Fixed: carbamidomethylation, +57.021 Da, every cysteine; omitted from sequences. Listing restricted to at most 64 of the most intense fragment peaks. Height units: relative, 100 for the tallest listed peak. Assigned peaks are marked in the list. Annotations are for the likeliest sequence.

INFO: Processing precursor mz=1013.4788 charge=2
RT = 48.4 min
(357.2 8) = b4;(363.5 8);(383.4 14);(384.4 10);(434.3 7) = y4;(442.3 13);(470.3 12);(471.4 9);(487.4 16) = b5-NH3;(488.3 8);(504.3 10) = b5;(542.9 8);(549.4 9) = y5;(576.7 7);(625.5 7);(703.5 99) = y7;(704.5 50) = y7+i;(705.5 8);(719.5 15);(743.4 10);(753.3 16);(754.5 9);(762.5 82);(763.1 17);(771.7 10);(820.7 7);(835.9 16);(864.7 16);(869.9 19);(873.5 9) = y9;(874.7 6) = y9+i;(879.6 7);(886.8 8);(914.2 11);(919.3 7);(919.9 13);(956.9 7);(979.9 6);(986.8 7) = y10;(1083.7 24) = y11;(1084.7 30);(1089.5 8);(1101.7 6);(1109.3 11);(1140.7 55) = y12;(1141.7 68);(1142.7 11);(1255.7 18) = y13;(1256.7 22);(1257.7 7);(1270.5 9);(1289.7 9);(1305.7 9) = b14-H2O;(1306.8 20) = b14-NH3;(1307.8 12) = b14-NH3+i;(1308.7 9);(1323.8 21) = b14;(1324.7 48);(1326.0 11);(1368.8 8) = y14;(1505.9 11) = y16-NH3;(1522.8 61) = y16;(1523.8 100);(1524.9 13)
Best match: GNQGFPGLDGPP[Oxidation]GLPGDASEK 85%
PTMs: oxidation on P12
Precursor mass error: -0.4 ppm
Share of listed intensity explained: 38%
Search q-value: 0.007
Stretches of unproven order: G1-G4, P6-G7, G13-L14, P15-G16, A18-K21

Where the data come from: Taxonomy: Drosophila melanogaster. The peptides result from digestion with trypsin. Instrument: LTQ Orbitrap Elite; fragmentation: CID. Fragment masses are of low resolution, good to about 0.5 m/z.